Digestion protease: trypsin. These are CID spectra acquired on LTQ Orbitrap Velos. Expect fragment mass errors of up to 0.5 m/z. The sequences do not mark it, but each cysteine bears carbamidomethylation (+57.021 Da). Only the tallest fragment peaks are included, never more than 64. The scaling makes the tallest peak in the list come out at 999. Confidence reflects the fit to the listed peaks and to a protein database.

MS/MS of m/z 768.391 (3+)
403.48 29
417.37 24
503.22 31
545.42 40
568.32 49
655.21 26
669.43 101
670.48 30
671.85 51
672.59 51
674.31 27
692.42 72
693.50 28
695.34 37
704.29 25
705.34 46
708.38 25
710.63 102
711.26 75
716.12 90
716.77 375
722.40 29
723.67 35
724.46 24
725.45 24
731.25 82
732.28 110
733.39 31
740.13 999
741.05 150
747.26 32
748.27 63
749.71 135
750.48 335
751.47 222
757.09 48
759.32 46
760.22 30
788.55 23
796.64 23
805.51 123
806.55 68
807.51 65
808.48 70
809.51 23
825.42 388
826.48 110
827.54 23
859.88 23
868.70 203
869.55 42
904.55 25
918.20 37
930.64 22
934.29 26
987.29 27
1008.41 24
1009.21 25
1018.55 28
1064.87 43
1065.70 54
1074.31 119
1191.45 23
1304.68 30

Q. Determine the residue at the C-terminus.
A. R, that is, arginine.

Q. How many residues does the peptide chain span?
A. 21 residues long.

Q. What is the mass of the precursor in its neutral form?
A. It is 2302.151 Da, since (m/z − 1.00728) × 3 gives that value.

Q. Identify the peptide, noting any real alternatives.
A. GVPTNVSGIPESFNVLM[Oxidation]QELR (prob. 0.99)

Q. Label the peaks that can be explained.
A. 417.37 y3 | 545.42 y4 | 692.42 y5 | 805.51 y6 | 1018.55 y8 | 740.13 y12 2+ | 796.64 y13 2+ | 868.70 y15 2+ | 918.20 y16 2+ | 1074.31 y19 2+ | 568.32 b6 | 749.71 b15 2+ | 808.48 b9-NH3 | 731.25 y12-H2O 2+ or y12-NH3 2+ | 825.42 b9 or y14 2+ | 693.50 y5 isotope | 809.51 b9-NH3 isotope

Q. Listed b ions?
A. b6 and b15.